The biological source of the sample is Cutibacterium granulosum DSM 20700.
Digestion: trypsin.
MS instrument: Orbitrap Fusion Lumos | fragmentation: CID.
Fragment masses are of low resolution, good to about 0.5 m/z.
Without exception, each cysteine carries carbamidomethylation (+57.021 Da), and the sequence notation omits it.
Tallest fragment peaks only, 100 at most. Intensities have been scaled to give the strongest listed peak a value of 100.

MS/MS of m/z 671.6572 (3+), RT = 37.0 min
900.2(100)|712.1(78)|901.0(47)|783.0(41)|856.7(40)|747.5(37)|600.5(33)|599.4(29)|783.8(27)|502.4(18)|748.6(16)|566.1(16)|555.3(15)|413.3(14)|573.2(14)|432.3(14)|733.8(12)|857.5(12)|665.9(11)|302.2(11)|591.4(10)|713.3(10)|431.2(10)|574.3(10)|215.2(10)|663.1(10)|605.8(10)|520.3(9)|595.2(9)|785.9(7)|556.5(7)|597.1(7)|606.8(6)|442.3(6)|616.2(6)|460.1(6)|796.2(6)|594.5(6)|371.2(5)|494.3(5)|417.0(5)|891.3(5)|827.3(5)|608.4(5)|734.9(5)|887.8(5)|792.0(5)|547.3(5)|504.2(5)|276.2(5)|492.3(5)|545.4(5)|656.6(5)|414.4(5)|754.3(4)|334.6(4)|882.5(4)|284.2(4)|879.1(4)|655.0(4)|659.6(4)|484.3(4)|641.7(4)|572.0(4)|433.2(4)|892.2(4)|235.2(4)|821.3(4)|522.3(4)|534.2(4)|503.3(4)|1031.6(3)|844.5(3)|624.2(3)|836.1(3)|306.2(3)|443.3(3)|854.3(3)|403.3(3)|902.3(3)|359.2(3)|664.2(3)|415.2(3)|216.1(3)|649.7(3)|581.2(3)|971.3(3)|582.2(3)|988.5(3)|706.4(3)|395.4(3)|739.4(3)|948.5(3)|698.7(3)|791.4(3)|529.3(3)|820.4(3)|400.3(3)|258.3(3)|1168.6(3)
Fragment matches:
- 432.3: y(3)
- 547.3: y(4)
- 820.4: y(6)
- 605.8: y(9)++
- 712.1: y(11)++
- 747.5: y(12)++
- 783.0: y(13)++
- 856.7: y(14)++
- 900.2: y(15)++
- 600.5: y(15)+++
- 215.2: b(2)
- 302.2: b(3)
- 520.3: b(5)
- 591.4: b(6)
- 733.8: b(13)++
- 284.2: b(3)-H2O
- 431.2: b(4)-H2O
- 502.4: b(5)-H2O
- 573.2: b(6)-H2O
- 665.9: parent-H2O+++
- 433.2: y(3) 13C
- 503.3: b(5)-H2O 13C
Sequence: TLSFAAPDRPHWSDQER, probability 0.99
Modified residues: none
Chemical formula: C88H129N27O28
Error: -0.1 ppm
Explained intensity: 49%
Bond coverage: 9 of 16
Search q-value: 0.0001
Precursor neutral mass: 2011.950 Da